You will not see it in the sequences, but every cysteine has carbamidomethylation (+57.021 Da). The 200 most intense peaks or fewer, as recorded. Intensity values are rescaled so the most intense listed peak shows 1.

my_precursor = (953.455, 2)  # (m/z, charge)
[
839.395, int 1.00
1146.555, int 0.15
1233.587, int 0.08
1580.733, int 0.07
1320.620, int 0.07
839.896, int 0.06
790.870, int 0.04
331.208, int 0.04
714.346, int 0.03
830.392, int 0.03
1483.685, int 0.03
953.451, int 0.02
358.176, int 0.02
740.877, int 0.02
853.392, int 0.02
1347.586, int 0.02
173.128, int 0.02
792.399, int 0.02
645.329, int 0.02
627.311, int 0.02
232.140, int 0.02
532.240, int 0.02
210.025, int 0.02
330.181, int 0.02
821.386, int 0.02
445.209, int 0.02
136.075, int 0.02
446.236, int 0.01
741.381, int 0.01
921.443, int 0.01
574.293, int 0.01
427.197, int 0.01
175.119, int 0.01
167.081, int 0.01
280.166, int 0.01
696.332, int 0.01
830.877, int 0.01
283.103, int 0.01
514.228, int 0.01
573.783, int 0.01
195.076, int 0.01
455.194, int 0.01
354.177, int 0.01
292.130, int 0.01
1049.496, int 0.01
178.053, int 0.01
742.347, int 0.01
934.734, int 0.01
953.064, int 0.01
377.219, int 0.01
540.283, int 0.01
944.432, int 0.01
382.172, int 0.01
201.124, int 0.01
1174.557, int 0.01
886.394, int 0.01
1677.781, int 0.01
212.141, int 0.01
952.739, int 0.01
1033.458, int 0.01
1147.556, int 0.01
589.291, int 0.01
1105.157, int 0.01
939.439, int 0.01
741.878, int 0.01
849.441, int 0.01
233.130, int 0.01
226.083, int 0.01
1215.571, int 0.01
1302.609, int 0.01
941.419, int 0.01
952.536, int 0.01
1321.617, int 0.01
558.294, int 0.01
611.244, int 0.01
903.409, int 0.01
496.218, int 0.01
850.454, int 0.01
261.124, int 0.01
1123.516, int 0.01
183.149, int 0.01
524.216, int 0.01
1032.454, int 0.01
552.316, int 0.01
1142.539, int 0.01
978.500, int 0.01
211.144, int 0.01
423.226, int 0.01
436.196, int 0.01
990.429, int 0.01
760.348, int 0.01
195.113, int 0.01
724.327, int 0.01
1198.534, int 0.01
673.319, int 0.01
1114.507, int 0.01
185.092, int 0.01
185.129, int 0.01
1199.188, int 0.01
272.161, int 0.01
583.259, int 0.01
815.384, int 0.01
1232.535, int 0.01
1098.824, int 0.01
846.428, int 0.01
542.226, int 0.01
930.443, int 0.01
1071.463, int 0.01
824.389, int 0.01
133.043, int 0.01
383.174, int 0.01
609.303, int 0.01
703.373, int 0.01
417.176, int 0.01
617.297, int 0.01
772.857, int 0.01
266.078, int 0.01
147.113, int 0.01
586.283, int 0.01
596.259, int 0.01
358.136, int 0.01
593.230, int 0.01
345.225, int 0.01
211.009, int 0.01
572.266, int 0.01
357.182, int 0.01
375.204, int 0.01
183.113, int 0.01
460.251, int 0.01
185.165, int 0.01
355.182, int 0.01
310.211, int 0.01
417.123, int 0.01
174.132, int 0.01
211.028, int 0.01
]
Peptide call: [+27.9949]-LSPPYSSPQEFAQDVGR
Match probability: 55%
Competing matches: LS[+27.9949]PPYSSPQEFAQDVGR, 35%
The peaks do not settle the modification site.
Protein: Transcription intermediary factor 1-beta (TRIM28, Q13263) | Location: 751-767 | Taxon: Homo sapiens | Measured neutral mass: 1904.895 Da
Fragment annotation (top candidate): y15++ 839.395, y10 1146.555, y11 1233.587, y14 1580.733, y12 1320.620, y15++ M+1 839.896, y14++ 790.870, y3 331.208, y15-H2O++ 830.392, y13 1483.685, prec++ 953.451, int PPY 358.176, y7 792.399, y6 645.329, y2 232.140, int PPYSS 532.240, int SPPY 445.209, immonium Y 136.075, y4 446.236, y8 921.443, y5 574.293, y1 175.119, int SP-H2O 167.081, y15-NH3++ 830.877, y10++ 573.783, y9 1049.496, y13++ 742.347, a2 201.124, y15 1677.781, y10 M+1 1147.556, int PY-CO 233.130, y11-H2O 1215.571, y12-H2O 1302.609, y12 M+1 1321.617, a5 558.294, int PY 261.124, b4 423.226, b7 760.348, int PP 195.113, b6 673.319, b10 1114.507, int SP 185.092, y11++ 617.297, b5 586.283

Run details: The origin of the sample is Homo sapiens. Sample details: strain: HEK293T; material: cells; genotype: FLAG-KAP1 overexpression. Proteins were cut into peptides with trypsin. MS/MS on Q Exactive, fragmentation by HCD.